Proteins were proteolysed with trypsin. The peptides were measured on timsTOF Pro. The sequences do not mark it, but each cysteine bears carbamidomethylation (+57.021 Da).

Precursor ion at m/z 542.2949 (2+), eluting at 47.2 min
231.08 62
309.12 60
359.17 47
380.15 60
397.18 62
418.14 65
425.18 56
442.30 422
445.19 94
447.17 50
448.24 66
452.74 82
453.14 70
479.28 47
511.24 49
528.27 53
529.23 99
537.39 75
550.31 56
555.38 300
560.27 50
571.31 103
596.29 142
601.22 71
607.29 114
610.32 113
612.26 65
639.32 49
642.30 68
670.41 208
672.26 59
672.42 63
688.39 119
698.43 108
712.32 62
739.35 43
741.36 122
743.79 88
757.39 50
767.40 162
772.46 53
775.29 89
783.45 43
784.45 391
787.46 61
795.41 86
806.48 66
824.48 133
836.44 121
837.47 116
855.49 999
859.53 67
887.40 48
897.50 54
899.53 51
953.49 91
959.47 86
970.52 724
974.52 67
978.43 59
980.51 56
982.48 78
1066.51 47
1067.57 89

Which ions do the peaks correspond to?
855.49 -> y8, 970.52 -> y9, 442.30 -> y4, 784.45 -> y7, 555.38 -> y5, 670.41 -> y6, 837.47 -> y8-18, 529.23 -> b5, 953.49 -> y9-17, 642.30 -> b6, 739.35 -> b7

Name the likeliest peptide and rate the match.
  IDANDLPVVK (0.90)

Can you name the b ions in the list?
b5, b6 and b7.